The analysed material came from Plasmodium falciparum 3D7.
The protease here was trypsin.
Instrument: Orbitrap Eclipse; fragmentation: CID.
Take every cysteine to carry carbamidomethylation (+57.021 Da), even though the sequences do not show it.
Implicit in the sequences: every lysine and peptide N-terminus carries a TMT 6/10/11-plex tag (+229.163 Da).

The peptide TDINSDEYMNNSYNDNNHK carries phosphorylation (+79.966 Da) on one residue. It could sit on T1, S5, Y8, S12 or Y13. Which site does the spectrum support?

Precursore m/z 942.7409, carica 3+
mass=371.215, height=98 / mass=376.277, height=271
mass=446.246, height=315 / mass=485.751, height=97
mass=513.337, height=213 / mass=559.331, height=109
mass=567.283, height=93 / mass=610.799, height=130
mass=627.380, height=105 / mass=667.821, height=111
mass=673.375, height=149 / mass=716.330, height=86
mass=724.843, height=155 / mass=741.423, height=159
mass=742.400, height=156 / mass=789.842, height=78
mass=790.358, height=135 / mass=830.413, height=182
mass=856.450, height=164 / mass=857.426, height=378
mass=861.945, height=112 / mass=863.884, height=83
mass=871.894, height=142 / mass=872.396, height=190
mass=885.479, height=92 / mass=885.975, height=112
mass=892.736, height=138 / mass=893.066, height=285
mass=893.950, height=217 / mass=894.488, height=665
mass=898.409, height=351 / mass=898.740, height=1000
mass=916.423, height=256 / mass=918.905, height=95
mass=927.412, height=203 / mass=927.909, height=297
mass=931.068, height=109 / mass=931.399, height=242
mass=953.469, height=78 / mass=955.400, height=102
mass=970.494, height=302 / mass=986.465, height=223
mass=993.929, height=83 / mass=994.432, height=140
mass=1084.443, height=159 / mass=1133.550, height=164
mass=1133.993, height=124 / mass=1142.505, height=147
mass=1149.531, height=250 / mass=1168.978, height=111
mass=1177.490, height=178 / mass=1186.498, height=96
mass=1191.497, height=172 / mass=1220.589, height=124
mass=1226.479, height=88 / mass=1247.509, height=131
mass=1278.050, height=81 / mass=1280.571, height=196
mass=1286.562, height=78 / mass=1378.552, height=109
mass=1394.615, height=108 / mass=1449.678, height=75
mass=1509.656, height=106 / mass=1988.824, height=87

The evidence from y12(2+) at 871.894, b6 at 955.400 and b7 at 1084.443 fits S5 and not Y8. S5 fits b2 at 446.246, b3 at 559.331 and b4 at 673.375; the alternative, T1, fails to. The signal assigned to y10(2+) at 724.843, y12(2+) at 871.894 and b7 at 1084.443 is compatible with S5 and not with S12. With the modification at S5, the peptide reads TDINS[+79.9663]DEYMNNSYNDNNHK.

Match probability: 99%
Annotated peaks: 371.215 [y4(2+)] | 376.277 [y1] | 446.246 [b2] | 485.751 [y6(2+)] | 513.337 [y2] | 559.331 [b3] | 567.283 [y7(2+)] | 610.799 [y8(2+)] | 627.380 [y3] | 667.821 [y9(2+)] | 673.375 [b4] | 716.330 [y10-NH3(2+)] | 724.843 [y10(2+)] | 741.423 [y4] | 742.400 [b5-H3PO4] | 790.358 [y11(2+)] | 856.450 [y5] | 857.426 [b6-H3PO4] | 871.894 [y12(2+)] | 872.396 [y12(2+) iso1] | 927.412 [y13-H2O(2+)] | 927.909 [y13-NH3(2+)] | 953.469 [y6-NH3] | 955.400 [b6] | 970.494 [y6] | 986.465 [b7-H3PO4] | 993.929 [y14(2+)] | 994.432 [y14(2+) iso1] | 1084.443 [b7] | 1133.550 [y7] | 1149.531 [b8-H3PO4] | 1220.589 [y8] | 1247.509 [b8] | 1280.571 [b9-H3PO4] | 1378.552 [b9] | 1394.615 [b10-H3PO4]